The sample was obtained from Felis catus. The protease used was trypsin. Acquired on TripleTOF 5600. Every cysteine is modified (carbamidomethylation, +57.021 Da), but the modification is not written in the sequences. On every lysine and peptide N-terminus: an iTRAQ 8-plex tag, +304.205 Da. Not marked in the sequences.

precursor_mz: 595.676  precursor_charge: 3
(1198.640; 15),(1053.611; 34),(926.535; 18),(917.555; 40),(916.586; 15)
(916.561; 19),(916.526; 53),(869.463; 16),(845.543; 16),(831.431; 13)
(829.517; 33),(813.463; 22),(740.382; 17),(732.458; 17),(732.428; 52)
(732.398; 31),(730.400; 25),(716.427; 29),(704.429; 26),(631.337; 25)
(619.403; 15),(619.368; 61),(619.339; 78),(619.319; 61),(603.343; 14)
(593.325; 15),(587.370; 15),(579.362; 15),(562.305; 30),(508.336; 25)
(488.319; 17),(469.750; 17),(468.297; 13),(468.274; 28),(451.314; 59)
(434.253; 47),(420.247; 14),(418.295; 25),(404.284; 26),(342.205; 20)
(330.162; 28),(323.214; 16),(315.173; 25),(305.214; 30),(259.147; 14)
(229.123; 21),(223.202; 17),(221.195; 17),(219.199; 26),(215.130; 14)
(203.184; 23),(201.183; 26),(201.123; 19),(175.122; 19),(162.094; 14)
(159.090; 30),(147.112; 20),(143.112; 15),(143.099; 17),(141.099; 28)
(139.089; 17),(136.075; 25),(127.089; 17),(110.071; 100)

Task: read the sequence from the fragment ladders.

Neutral mass 1784.006 Da (precursor m/z 595.676, 3+).

y series, C-terminal end first, starting from the mass of water plus a proton (19.018):
y1 175.122: +156.104 = R
y? 488.319: +313.197 = a stretch of undetermined residues
y? 716.427: +228.108 = a gap that could be D + L/I, or E + V, or M + P
y? 829.517: +113.090 = L/I
y? 916.561: +87.044 = S
y? 1053.611: +137.050 = H
MH+ exceeds the last y ion by 731.40, corresponding to a stretch of undetermined residues

Reading from the N-terminal end, the b series starts at a proton (1.007):
b1 434.253: +433.246 = E with the terminal +304.21
b2 562.305: +128.052 = Q
b3 619.339: +57.034 = G
b4 732.428: +113.089 = L/I
b? 1198.640: +466.212 = a stretch of undetermined residues

From b 1198.640, y 716.427 and the neutral mass: 129.05 = E
From b 1198.640, y 488.319 and the neutral mass: 99.06 = V

So far the sequence reads EQGLHSLEV[313.197]R, with masses in place of the unread parts. Leu and Ile weigh the same, so both are written L.

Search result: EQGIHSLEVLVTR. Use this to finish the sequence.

313.197 Da is LVT, whose residues add up to 313.200.
Whole peptide: calculated 1784.010 Da, measured 1784.006.

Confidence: confident
Explained peaks: 110.071 [imm. H] | 175.122 [y1+] | 305.214 [tag ion] | 342.205 [LEV internal] | 434.253 [b1+] | 469.750 [b6-H2O++] | 488.319 [y4+] | 562.305 [b2+] | 603.343 [y11-H2O++] | 619.339 [b3+] | 704.429 [a4+] | 716.427 [y6+] | 732.428 [b4+] | 829.517 [y7+] | 869.463 [b5+] | 916.561 [y8+] | 1053.611 [y9+] | 1198.640 [b8+]